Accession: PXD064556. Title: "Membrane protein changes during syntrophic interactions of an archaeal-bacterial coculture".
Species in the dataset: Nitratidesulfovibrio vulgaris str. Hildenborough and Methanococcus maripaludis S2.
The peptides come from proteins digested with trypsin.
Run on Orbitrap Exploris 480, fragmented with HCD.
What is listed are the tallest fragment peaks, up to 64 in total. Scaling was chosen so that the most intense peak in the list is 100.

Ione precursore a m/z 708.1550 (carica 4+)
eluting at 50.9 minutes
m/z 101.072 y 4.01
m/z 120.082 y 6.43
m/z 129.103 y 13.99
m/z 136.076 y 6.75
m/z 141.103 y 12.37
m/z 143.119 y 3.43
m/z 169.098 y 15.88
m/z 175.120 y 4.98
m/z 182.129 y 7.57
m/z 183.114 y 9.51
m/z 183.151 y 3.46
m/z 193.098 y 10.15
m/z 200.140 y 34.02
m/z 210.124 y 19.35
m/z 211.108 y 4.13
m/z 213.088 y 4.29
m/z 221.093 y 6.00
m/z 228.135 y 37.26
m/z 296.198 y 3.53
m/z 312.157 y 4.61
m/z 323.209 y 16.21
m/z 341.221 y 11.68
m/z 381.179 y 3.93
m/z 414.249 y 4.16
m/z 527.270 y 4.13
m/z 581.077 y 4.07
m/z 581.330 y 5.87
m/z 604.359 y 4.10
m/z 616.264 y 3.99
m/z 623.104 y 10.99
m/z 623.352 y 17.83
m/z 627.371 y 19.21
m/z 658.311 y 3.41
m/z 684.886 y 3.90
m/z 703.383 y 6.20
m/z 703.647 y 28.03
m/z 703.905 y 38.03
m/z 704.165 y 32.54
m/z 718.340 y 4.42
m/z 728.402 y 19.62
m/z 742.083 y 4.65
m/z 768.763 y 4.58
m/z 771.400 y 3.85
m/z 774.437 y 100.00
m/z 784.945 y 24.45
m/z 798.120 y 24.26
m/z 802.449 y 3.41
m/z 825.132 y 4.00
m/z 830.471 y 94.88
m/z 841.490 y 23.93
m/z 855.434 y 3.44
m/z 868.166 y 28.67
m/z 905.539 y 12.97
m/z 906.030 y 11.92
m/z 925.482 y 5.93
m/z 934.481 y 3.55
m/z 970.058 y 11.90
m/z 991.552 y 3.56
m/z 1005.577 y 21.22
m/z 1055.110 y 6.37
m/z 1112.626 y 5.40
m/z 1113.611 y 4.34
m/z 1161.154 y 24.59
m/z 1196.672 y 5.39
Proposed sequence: QVIPAPDVAEKLLSDTLREVIQPAAR
Est. probability: 99%
Explained intensity: 80%; Cleavages seen: 16 of 25; Organism: Nitratidesulfovibrio vulgaris; Residues the ladder does not order: Q1-V2, T16-Q22, P23-A25
Peak annotations: 101.072 (a1), 141.103 (internal PA-CO), 169.098 (internal PA), 175.120 (y1), 200.140 (a2), 210.124 (b2-H2O), 211.108 (b2-NH3), 213.088 (internal PD), 228.135 (b2), 312.157 (internal PDV), 323.209 (b3-H2O), 341.221 (b3), 381.179 (internal PAPD), 414.249 (y4), 623.104 (y23^4), 623.352 (y23^4 iso1), 627.371 (y11^2), 684.886 (y12^2), 703.383 (b7-H2O), 703.647 (precursor-H2O^4), 703.905 (precursor-NH3^4), 728.402 (y13^2), 742.083 (y20^3), 774.437 (y21^3), 784.945 (y14^2), 798.120 (y22^3), 802.449 (b8-H2O), 830.471 (y23^3), 841.490 (y15^2), 868.166 (y24^3), 905.539 (y16^2), 970.058 (y17^2), 1005.577 (y18^2), 1055.110 (y19^2), 1112.626 (y20^2), 1161.154 (y21^2), 1196.672 (y22^2)